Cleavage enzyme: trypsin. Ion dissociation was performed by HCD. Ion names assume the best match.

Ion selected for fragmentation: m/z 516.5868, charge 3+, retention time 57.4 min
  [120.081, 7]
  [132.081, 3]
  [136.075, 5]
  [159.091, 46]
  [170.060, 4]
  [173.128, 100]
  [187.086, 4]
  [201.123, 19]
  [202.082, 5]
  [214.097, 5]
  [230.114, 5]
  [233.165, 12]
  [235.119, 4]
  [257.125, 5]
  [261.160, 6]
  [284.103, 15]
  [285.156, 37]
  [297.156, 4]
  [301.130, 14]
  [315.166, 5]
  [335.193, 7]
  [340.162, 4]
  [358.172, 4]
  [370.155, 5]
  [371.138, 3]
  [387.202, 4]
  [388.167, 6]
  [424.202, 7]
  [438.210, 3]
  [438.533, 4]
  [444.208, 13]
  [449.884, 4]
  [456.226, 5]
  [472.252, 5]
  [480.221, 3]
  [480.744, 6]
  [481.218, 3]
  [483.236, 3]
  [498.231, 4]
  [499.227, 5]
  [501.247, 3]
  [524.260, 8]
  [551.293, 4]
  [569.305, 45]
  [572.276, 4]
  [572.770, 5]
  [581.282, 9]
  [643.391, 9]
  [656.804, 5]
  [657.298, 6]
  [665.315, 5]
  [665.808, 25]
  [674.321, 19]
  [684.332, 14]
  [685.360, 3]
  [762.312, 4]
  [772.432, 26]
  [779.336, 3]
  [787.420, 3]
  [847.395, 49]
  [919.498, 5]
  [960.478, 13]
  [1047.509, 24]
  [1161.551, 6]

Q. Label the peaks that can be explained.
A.
  136.075 imm Y
  173.128 a2
  201.123 b2
  202.082 int. NS
  235.119 int. PH
  285.156 y5^2
  297.156 int. NSI-18
  301.130 int. WN
  315.166 int. NSI
  335.193 y3
  387.202 b3
  424.202 y7^2
  449.884 y11^3
  472.252 y4
  480.744 y8^2
  483.236 b4-18
  501.247 b4
  524.260 y9^2
  551.293 y5-18
  569.305 y5
  572.276 y10-18^2
  572.770 y10-17^2
  581.282 y10^2
  665.315 y11-18^2
  665.808 y11-17^2
  674.321 y11^2
  684.332 y6
  847.395 y7
  960.478 y8
  1047.509 y9
  1161.551 y10

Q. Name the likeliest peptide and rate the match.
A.
1. SLWNSIYDPHSTK	99%